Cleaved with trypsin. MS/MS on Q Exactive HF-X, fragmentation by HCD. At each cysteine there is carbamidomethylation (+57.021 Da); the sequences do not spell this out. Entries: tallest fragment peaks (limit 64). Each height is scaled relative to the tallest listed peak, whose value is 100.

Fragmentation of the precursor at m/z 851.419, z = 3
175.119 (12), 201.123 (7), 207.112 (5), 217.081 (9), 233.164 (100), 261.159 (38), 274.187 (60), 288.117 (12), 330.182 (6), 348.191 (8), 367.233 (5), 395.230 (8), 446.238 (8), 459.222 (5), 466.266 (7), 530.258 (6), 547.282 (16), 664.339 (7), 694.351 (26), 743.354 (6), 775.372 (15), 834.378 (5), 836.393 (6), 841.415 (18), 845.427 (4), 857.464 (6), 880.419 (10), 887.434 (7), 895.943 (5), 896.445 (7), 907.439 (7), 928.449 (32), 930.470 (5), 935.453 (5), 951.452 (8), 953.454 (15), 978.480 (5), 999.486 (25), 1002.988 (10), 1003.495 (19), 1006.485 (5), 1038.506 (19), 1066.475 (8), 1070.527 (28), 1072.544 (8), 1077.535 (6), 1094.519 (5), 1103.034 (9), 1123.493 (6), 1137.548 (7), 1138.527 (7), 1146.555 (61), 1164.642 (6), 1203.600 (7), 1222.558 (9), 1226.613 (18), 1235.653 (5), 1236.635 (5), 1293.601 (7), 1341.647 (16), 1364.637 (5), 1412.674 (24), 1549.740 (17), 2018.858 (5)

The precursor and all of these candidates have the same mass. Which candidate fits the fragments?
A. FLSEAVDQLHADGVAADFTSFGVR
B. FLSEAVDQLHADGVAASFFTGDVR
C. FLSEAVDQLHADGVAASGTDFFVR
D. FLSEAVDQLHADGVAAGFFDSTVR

Answer B: FLSEAVDQLHADGVAASFFTGDVR.

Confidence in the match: 0.99
Fragment matches: {"175.119": "y1", "201.123": "int LS", "217.081": "int SE", "233.164": "a2", "261.159": "b2", "274.187": "y2", "288.117": "int SEA", "330.182": "b3-H2O", "348.191": "b3", "446.238": "y4", "459.222": "b4-H2O", "530.258": "b5-H2O", "547.282": "y5", "694.351": "y6", "775.372": "y15(2+)", "841.415": "y7", "887.434": "y17-NH3(2+)", "895.943": "y17(2+)", "896.445": "y17(2+) isotope", "928.449": "y8", "953.454": "y18(2+)", "999.486": "y9", "1002.988": "y19(2+)", "1003.495": "b9", "1038.506": "y20(2+)", "1070.527": "y10", "1094.519": "y21-NH3(2+)", "1103.034": "y21(2+)", "1137.548": "y22-H2O(2+)", "1146.555": "y22(2+)", "1226.613": "y12", "1341.647": "y13", "1412.674": "y14", "1549.740": "y15"}